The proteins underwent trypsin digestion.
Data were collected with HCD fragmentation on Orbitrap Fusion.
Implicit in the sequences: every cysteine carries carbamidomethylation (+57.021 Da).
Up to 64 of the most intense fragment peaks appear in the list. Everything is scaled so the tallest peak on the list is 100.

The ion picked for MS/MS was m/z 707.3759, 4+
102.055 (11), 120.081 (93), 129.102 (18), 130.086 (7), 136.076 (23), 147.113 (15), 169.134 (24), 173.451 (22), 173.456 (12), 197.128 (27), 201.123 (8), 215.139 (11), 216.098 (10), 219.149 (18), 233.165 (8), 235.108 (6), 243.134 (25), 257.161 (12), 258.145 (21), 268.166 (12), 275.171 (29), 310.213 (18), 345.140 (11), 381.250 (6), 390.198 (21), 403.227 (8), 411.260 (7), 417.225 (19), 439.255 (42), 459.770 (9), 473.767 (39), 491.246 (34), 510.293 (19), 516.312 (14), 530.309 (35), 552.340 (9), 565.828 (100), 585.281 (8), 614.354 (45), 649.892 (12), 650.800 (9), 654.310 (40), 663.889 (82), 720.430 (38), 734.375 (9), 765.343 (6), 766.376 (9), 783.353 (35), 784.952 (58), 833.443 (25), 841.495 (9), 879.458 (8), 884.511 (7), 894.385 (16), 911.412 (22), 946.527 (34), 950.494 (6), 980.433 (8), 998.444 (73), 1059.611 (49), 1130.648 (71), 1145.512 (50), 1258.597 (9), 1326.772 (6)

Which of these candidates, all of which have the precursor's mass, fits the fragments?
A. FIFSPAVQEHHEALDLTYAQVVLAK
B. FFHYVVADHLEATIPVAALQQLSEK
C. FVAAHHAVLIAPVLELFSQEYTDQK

Answer: C, FVAAHHAVLIAPVLELFSQEYTDQK. In terms of matched b and y ions, the counts are 1 for A, 1 for B and 25 for C.

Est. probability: 99%
Peak annotations:
565.828	b11++
120.081	F immonium
663.889	b13++
998.444	y8+
1130.648	b11+
784.952	b15++
1145.512	y9+
1059.611	b10+
614.354	b12++
439.255	internal-PVLE
654.310	y5+
473.767	b9++
720.430	b14++
783.353	y6+
530.309	b10++
491.246	y4+
946.527	b9+
275.171	y2+
197.128	internal-PV
833.443	b8+
243.134	internal-LE
169.134	internal-PV-CO
136.076	Y immonium
911.412	y7+
390.198	y3+
258.145	y2-NH3+
417.225	b8++
129.102	y1-H2O+
310.213	internal-PVL
219.149	a2+
894.385	y7-NH3+
147.113	y1+
268.166	internal-APV
257.161	y2-H2O+
215.139	internal-LE-CO
102.055	E immonium
345.140	internal-SQE
216.098	internal-SQ
734.375	b7+
1258.597	y10+
552.340	internal-PVLEL
841.495	b16++
980.433	y8-H2O+
130.086	y1-NH3+
381.250	internal-IAPV
1326.772	b13+
235.108	internal-FS
765.343	y6-H2O+